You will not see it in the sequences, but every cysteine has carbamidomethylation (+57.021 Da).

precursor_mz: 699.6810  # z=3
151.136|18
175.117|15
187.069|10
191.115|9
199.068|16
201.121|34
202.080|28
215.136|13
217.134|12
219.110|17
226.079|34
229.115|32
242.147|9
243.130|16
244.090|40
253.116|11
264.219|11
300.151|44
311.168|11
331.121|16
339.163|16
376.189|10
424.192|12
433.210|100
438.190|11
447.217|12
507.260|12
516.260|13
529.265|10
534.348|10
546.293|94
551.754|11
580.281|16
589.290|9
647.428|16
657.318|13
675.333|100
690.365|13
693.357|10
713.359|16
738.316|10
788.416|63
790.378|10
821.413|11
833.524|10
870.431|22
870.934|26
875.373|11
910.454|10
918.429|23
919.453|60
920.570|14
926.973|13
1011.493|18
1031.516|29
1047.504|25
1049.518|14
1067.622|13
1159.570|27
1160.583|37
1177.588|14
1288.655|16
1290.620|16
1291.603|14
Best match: ENLSNLHQLQMLELGSNR selected as M+1, probability 90%
Elemental formula: C87H146N28O30S | Monoisotopic mass: 2095.0480 Da | Bonds covered: 13 of 17 | Neutral mass: 2096.021 Da (M+1 peak) | Residues the ladder does not order: E1-N2, S4-L6, S16-N17
Labelled peaks:
- y4, 433.210
- y6, 675.333
- y5, 546.293
- y7, 788.416
- y8, 919.453
- ELG internal, 300.151
- b2, 244.090
- y10, 1160.583
- LS internal, 201.121
- b2-H2O, 226.079
- b9-H2O, 1031.516
- SN internal, 202.080
- b10-H2O, 1159.570
- y15^2 isotope, 870.934
- y9, 1047.504
- b8-H2O, 918.429
- y15^2, 870.431
- y12^2, 713.359
- y11, 1288.655
- LE internal, 243.130
- b11-H2O, 1290.620
- b3-H2O, 339.163
- y1, 175.117
- b11-NH3, 1291.603
- b9, 1049.518
- b10, 1177.588
- y6-H2O, 657.318
- y16^2, 926.973
- LE-CO internal, 215.136
- b9-H2O^2, 516.260
- HQLQ internal, 507.260
- y5-NH3, 529.265
- y3, 376.189
- b7-H2O, 790.378
- QL internal, 242.147
- b10^2, 589.290

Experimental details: This sample is of Homo sapiens origin. Recorded for this sample: strain: HCA2-hTert; material: primary fibroblasts; genotype: wild type; treatment: heavy SILAC labeling (13C6 Arg, 13C6 Lys); time: 4 days of labeling; medium: SILAC MEM with 15% dialyzed FBS; setting: confluent quiescent culture; fraction: 5. Fragment ions were generated by HCD.